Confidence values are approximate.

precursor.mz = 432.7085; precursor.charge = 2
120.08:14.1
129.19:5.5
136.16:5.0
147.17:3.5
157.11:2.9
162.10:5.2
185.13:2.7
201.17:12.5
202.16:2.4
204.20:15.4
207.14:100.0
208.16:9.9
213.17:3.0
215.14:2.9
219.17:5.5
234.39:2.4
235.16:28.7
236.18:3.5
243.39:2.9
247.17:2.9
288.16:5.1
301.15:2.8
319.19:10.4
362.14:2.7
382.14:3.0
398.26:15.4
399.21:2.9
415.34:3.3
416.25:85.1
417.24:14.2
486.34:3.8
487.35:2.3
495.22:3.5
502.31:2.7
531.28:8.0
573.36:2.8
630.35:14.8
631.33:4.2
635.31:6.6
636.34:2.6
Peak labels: imm. F = 120.08 | y1-H2O = 129.19 | y1 = 147.17 | y2 = 204.20 | a2 = 207.14 | b2 = 235.16 | y3-H2O = 301.15 | y3 = 319.19 | y4-H2O = 398.26 | y4 = 416.25 | y4 M+1 = 417.24 | y5 = 531.28 | y6 = 630.35 | y6 M+1 = 631.33
Candidate: SFVDPN[Deamidated]GK
Confidence: almost certain, 98%
Modified residues: deamidation on N6
Intensity explained: 75%
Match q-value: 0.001
Organism: Ruminiclostridium cellulolyticum

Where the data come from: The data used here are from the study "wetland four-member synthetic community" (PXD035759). The peptides come from proteins digested with trypsin. Fragmentation by HCD; spectra measured on LTQ Orbitrap Elite. Low-resolution MS/MS; allow 0.5 m/z on fragment masses.